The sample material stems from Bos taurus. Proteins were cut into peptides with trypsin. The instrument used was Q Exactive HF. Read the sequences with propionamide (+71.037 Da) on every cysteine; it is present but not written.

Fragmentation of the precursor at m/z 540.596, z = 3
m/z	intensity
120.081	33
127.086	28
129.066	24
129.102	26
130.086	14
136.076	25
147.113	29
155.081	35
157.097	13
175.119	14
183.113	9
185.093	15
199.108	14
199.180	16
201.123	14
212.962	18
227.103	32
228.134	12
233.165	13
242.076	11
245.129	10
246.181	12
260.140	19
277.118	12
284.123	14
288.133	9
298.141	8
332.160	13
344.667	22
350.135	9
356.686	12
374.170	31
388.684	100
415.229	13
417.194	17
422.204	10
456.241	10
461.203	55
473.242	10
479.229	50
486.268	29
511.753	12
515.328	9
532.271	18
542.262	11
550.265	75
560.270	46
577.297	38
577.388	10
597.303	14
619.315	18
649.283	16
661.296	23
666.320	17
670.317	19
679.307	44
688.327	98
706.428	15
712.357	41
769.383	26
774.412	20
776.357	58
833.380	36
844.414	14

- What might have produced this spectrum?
  SPFEVQVGPEAGM(ox)QK - 99%

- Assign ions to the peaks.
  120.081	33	immonium F
127.086	28	internal GP-CO
129.066	24	internal AG
129.102	26	y1-H2O
130.086	14	y1-NH3
136.076	25	?
147.113	29	y1
155.081	35	internal GP
157.097	13	a2
175.119	14	?
183.113	9	?
185.093	15	b2
199.108	14	internal PE-CO
199.180	16	?
201.123	14	?
212.962	18	?
227.103	32	internal PE
228.134	12	internal VQ
233.165	13	?
242.076	11	?
245.129	10	internal PF
246.181	12	?
260.140	19	?
277.118	12	internal FE
284.123	14	internal GPE
288.133	9	?
298.141	8	internal PEA
332.160	13	b3
344.667	22	?
350.135	9	?
356.686	12	y7-CH4SO 2+
374.170	31	internal PFE
388.684	100	y7 2+
415.229	13	y4-CH4SO
417.194	17	y8 2+
422.204	10	y3
456.241	10	internal EVQV
461.203	55	b4
473.242	10	internal PFEV
479.229	50	y4
486.268	29	y5-CH4SO
511.753	12	?
515.328	9	?
532.271	18	?
542.262	11	b5-H2O
550.265	75	y5
560.270	46	b5
577.297	38	?
577.388	10	?
597.303	14	?
619.315	18	?
649.283	16	?
661.296	23	y6-H2O
666.320	17	?
670.317	19	b6-H2O
679.307	44	y6
688.327	98	b6
706.428	15	?
712.357	41	y7-CH4SO
769.383	26	b7-H2O
774.412	20	?
776.357	58	y7
833.380	36	y8
844.414	14	b8